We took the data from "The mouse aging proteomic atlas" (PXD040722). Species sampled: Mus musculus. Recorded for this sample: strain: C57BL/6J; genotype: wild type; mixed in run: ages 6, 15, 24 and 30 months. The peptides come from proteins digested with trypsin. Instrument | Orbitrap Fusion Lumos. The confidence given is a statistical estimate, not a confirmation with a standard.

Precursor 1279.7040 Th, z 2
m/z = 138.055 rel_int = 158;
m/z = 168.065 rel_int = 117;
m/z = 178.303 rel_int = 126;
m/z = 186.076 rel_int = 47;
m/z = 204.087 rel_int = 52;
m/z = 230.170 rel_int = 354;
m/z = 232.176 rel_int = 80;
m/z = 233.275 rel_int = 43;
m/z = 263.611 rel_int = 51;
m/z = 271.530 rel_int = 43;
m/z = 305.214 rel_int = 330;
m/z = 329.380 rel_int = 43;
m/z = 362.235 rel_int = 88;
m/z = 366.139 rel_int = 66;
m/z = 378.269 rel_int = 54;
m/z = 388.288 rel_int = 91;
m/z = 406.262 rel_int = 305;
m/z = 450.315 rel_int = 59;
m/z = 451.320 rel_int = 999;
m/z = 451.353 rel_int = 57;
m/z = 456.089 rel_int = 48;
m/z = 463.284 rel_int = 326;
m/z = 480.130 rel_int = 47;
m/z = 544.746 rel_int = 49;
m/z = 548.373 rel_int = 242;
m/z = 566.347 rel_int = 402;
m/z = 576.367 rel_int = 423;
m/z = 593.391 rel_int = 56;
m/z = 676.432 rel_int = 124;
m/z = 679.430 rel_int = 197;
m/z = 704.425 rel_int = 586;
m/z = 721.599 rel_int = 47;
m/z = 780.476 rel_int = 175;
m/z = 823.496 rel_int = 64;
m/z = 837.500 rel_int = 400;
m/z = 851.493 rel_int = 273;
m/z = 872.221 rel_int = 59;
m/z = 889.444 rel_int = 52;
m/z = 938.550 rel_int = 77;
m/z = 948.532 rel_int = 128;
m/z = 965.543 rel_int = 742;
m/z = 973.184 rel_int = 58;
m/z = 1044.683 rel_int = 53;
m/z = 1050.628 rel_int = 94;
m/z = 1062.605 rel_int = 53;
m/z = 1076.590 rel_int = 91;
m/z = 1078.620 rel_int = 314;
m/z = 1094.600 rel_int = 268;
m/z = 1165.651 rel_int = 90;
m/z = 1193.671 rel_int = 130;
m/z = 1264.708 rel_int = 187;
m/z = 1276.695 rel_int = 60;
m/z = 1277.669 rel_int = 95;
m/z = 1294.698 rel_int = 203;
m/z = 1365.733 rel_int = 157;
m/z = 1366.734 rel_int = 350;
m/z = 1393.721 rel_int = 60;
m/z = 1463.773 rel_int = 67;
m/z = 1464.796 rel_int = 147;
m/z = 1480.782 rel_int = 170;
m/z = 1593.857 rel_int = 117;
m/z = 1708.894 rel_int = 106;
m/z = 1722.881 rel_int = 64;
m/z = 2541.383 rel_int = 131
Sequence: [TMTpro]-TGLQFNISEAVEQGTLDK[TMTpro]
Posterior probability: 99%
Chemical formula: C100[13C]14H186N24[15N]4O37 | Error: +1.9 ppm | Bond coverage: 17 of 17 | Species: Mus musculus | Order taken from the database: none
Ion assignments: tag ion (305.214) | a1 (378.269) | b1 (406.262) | y1 (451.320) | b2 (463.284) | a3 (548.373) | y2 (566.347) | b3 (576.367) | a4 (676.432) | y3 (679.430) | b4 (704.425) | y4 (780.476) | a5 (823.496) | y5 (837.500) | b5 (851.493) | y6-NH3 (948.532) | b6 (965.543) | a7 (1050.628) | y7-H2O (1076.590) | b7 (1078.620) | y7 (1094.600) | b8 (1165.651) | y8 (1193.671) | y9 (1264.708) | b9-H2O (1276.695) | b9-NH3 (1277.669) | b9 (1294.698) | b10 (1365.733) | b11 (1464.796) | y11 (1480.782) | b12 (1593.857)